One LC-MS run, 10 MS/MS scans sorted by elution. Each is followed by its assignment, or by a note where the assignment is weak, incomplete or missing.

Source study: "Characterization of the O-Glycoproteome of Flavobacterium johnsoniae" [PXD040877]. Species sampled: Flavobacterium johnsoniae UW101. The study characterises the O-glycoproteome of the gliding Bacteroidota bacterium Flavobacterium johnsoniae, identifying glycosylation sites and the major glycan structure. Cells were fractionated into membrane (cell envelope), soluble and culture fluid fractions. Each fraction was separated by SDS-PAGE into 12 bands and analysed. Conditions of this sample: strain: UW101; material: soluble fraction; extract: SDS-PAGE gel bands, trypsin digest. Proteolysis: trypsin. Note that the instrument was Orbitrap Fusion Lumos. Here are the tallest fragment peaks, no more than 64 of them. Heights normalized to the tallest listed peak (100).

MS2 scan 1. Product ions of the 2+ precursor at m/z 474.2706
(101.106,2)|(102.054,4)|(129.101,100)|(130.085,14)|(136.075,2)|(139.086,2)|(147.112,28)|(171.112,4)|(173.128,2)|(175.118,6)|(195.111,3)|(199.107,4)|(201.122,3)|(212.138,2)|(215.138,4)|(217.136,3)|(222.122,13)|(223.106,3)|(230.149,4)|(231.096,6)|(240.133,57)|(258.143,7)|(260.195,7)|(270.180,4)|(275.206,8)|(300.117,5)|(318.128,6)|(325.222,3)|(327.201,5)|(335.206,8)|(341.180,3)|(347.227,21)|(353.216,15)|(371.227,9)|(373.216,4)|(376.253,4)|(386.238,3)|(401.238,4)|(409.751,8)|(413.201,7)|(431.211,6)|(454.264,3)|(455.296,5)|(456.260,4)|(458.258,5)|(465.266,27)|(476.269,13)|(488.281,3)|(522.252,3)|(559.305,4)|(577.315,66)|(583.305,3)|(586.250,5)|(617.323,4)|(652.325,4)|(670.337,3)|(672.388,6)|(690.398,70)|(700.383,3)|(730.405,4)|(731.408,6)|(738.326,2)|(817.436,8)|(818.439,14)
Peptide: EKITESLK, probability 0.99
Annotation:
m/z 129.10: y1-H2O
m/z 690.40: y6
m/z 577.32: y5
m/z 240.13: b2-H2O
m/z 147.11: y1
m/z 465.27: parent-H2O 2+
m/z 347.23: y3
m/z 353.22: b3-H2O
m/z 130.09: y1-NH3
m/z 476.27: y4
m/z 371.23: b3
m/z 409.75: y7 2+
m/z 260.20: y2
m/z 258.14: b2
m/z 231.10: TE internal
m/z 431.21: ITES internal
m/z 318.13: TES internal
m/z 672.39: y6-H2O
m/z 458.26: y4-H2O
m/z 300.12: TES-H2O internal
m/z 215.14: IT internal
m/z 230.15: a2
m/z 559.31: y5-H2O
m/z 401.24: y7-NH3 2+
m/z 102.05: a1
m/z 583.31: b5-H2O
m/z 670.34: b6-H2O
m/z 201.12: SL internal
m/z 454.26: b4-H2O
m/z 101.11: imm(K)
m/z 173.13: SL-CO internal

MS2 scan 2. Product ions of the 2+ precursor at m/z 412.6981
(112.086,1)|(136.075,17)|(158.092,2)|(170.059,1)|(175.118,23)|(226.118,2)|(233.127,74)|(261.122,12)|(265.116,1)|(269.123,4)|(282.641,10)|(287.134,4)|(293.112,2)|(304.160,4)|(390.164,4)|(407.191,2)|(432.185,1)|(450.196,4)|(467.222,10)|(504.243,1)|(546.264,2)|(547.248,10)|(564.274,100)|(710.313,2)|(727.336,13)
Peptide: unidentified

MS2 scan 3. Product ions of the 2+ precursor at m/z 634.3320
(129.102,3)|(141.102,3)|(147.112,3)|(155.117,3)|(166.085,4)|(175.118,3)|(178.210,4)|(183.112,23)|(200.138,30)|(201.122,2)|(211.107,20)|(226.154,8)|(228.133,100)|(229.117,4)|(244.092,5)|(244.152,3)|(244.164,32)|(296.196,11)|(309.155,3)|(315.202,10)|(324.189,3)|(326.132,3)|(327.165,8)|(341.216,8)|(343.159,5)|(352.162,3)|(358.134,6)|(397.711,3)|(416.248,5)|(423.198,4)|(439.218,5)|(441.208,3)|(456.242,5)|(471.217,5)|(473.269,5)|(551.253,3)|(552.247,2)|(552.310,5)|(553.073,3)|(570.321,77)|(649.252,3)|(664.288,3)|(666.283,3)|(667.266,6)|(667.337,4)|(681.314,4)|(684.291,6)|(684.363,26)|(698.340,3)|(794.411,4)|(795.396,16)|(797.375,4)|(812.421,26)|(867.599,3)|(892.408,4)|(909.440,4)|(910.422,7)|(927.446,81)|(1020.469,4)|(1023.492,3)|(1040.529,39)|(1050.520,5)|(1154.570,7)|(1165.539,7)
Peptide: LNIKHEEQEK, probability 0.45 / something unlisted, probability 0.55
Annotation:
m/z 228.13: b2
m/z 927.45: y7
m/z 1040.53: y8
m/z 200.14: a2
m/z 211.11: b2-NH3
m/z 341.22: b3
m/z 1154.57: y9
m/z 910.42: y7-NH3
m/z 909.44: y7-H2O
m/z 147.11: y1
m/z 129.10: y1-H2O
m/z 324.19: b3-NH3

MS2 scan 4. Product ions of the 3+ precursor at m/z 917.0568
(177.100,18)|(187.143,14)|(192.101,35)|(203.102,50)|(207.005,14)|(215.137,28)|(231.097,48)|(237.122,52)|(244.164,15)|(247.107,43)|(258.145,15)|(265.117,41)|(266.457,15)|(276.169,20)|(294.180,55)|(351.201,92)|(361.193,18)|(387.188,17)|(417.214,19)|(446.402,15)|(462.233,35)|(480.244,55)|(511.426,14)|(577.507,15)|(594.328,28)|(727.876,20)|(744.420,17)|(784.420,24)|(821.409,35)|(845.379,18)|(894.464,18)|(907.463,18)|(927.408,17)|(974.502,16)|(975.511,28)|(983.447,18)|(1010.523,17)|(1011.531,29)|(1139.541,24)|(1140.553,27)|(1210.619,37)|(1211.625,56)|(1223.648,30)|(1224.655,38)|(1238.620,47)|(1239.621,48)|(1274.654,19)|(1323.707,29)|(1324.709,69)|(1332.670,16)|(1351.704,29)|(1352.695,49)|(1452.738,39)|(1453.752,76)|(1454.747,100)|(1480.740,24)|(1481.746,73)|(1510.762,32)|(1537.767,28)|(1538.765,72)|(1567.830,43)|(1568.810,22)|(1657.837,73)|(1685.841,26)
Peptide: unknown

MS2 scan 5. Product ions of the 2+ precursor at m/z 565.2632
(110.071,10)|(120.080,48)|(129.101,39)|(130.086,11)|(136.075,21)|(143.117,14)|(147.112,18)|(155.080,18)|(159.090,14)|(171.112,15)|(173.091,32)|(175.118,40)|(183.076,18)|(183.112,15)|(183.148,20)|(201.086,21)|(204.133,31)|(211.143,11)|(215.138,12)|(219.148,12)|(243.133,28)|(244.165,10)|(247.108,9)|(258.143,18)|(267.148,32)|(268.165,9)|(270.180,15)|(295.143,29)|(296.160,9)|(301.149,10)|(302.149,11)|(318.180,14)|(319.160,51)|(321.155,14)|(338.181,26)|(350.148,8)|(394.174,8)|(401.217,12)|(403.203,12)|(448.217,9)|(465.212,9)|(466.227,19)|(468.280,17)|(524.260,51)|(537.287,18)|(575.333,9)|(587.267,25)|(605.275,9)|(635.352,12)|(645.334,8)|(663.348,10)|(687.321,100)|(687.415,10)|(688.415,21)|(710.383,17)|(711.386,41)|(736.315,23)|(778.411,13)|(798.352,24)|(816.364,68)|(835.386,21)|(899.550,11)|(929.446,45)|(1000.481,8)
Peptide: EALEYWYR, probability 0.99
Annotation:
m/z 687.32: y4
m/z 816.36: y5
m/z 524.26: y3
m/z 929.45: y6
m/z 175.12: y1
m/z 173.09: a2
m/z 338.18: y2
m/z 798.35: y5-H2O
m/z 201.09: b2
m/z 136.08: imm(Y)
m/z 183.08: b2-H2O
m/z 159.09: imm(W)
m/z 321.16: y2-NH3
m/z 296.16: b3-H2O
m/z 1000.48: y7

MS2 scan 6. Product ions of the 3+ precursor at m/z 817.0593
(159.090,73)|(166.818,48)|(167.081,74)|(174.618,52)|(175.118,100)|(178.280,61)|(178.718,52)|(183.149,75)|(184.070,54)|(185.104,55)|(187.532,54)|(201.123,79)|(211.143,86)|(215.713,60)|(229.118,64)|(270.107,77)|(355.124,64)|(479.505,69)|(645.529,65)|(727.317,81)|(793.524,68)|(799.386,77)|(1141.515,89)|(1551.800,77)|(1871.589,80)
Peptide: unassigned

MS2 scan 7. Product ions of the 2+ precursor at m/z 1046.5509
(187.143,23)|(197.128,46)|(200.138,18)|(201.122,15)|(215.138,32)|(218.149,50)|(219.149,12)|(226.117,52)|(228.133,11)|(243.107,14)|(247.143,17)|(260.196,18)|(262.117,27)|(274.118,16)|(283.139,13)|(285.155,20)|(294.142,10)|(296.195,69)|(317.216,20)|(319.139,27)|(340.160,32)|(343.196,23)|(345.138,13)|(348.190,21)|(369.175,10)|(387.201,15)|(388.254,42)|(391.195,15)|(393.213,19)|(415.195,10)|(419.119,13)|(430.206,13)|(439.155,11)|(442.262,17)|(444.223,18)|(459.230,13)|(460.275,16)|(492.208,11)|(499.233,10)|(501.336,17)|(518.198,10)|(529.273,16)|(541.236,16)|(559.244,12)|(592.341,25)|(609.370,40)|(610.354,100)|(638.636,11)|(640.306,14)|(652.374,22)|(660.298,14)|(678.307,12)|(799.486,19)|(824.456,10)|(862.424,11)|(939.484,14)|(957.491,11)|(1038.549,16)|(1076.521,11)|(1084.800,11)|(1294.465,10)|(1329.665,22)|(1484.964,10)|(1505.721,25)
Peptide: unknown

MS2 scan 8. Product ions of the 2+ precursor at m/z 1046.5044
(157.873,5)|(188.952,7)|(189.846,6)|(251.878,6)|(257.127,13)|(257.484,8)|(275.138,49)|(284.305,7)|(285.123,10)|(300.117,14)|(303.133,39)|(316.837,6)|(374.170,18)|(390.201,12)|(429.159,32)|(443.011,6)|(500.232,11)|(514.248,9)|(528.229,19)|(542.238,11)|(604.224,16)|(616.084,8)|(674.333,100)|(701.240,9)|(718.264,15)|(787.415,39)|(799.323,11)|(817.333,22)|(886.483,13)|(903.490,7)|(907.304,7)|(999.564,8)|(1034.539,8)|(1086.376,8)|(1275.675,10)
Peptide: unassigned

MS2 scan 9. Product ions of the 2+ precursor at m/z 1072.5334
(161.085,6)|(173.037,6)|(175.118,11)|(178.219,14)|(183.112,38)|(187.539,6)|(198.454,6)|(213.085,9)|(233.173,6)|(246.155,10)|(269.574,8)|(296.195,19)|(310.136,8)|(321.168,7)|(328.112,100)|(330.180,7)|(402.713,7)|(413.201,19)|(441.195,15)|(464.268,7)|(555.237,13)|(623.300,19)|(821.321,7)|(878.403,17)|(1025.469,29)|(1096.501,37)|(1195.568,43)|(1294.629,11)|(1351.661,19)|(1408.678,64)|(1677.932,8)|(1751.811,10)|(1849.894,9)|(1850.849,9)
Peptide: not identified

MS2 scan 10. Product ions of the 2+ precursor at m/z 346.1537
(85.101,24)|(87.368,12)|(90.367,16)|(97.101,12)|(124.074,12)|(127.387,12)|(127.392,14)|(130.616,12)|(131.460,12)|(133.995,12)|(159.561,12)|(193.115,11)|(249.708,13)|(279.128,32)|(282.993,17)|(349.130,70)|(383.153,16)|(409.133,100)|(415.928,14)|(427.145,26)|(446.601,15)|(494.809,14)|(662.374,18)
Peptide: no peptide assigned